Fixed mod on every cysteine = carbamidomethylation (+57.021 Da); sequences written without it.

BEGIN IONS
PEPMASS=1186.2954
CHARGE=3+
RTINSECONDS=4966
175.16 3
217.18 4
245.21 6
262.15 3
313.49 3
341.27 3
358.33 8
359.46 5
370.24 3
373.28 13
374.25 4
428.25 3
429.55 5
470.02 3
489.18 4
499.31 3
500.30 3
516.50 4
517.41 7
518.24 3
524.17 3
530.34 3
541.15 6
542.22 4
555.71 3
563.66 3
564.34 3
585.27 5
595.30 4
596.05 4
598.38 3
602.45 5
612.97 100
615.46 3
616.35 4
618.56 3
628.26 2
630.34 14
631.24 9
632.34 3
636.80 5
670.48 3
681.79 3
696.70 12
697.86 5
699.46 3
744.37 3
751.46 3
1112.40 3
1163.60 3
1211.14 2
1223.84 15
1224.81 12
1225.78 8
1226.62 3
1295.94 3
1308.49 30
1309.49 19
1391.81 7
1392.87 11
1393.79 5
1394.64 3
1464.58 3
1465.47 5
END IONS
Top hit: ASNPFLPSGAPPTGPSVTNPFQPAPPATLTLNQLR with an M+1 precursor, probability 0.25; or ASNPFLPSGAPPTGPSVTNPFQPAPPATLTLN[+0.9840]QLR, probability 0.05; or ASNPFLPSGAPPTGPSVTNPFQ[+0.9840]PAPPATLTLNQLR, probability 0.05; or ASNPFLPSGAPPTGPSVTN[+0.9840]PFQPAPPATLTLNQLR, probability 0.05; or another sequence or form, probability 0.60
Observed mass: 3555.864 Da (M+1 peak)
Ions assigned, assuming the first: y1 (175.16), a3 (245.21), b4 (370.24), y7 2+ (429.55), b5-H2O (499.31), b5 (517.41), b5 M+1 (518.24), y4 (530.34), b6 (630.34), y13 2+ or b15 2+ (696.70), y11 (1223.84), y11 M+1 (1224.81)

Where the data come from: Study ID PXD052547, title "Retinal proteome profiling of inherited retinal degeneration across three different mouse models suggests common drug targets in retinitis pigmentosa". Sample source (organism): Mus musculus. Sample conditions: material: retina; genotype: RhoP23H/WT heterozygous; health: retinitis pigmentosa model (autosomal dominant). Proteins were digested with trypsin. Mass spectrometer Orbitrap Fusion Lumos, fragmentation HCD. The fragment scans are low resolution (about ±0.5 m/z).